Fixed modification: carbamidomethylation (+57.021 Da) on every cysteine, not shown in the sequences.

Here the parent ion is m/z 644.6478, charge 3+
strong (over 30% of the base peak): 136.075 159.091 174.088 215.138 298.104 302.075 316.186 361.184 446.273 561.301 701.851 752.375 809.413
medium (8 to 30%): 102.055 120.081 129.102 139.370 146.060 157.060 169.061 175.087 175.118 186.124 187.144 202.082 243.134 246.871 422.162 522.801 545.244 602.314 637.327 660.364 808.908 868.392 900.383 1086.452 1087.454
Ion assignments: 175.118 y1 | 446.273 y4 | 561.301 y5 | 660.364 y6 | 522.801 y9 2+ | 637.327 y11 2+ | 701.851 y12 2+ | 752.375 y13 2+ | 808.908 y14 2+ | 169.061 b2-H2O | 298.104 b3-H2O | 102.055 a1 | 809.413 y14 2+ iso1
Proposed peptide: EGELTENDRDLVDTLGR (confident, 99%)
Modified residues: none
Chemical formula: C78H130N24O33
Monoisotopic mass: 1930.9232 Da
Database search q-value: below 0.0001
Protein's organism: Liquorilactobacillus hordei
Residues whose order the peaks leave open: E1-E3, N7-D8, R9-L11, T14-G16

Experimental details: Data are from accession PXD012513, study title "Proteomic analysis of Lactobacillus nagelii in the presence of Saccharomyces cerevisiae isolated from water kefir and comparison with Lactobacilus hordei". The protease here was trypsin. Acquisition details: instrument Q Exactive HF, fragmentation HCD.